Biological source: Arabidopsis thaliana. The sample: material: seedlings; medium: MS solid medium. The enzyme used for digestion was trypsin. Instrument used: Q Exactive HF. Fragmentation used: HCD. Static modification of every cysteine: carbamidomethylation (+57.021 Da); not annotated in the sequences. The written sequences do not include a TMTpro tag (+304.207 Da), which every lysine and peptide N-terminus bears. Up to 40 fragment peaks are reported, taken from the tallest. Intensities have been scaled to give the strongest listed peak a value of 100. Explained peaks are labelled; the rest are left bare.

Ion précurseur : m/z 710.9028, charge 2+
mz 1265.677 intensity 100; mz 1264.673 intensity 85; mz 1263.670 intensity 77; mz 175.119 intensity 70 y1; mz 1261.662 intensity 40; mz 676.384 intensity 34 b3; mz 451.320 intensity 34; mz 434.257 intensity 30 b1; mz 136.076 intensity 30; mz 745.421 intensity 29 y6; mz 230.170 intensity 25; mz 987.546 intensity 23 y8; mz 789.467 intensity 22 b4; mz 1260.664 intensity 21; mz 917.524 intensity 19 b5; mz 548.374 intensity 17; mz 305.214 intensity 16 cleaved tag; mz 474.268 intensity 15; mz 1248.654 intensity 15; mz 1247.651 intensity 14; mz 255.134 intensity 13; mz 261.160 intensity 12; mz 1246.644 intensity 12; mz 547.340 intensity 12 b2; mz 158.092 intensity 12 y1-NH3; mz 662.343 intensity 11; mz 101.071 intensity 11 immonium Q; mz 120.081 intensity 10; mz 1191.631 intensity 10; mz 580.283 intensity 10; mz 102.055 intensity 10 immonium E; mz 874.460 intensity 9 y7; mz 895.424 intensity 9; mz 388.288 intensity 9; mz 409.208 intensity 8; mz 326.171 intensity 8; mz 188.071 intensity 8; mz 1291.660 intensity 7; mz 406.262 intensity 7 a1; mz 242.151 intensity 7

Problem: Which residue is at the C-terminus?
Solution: Arginine (R).

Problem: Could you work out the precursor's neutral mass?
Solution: Taking the proton mass 1.00728 off the m/z and then multiplying by 2 gives 1419.791 Da.

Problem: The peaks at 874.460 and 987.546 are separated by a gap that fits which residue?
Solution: The residue mass of leucine or isoleucine (L/I) is 113.084, which matches the gap of 113.086.

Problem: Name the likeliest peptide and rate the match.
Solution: EIELQVTER
Confidence in the match: 0.99

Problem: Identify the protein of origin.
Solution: Chaperone protein ClpC1, chloroplastic (CLPC1, Q9FI56), residues 841 to 849 (other genes whose proteins hold it: 5).

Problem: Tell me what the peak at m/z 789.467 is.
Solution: The m/z 789.467 peak is b4, meaning the first 4 residues (EIEL), charge 1+.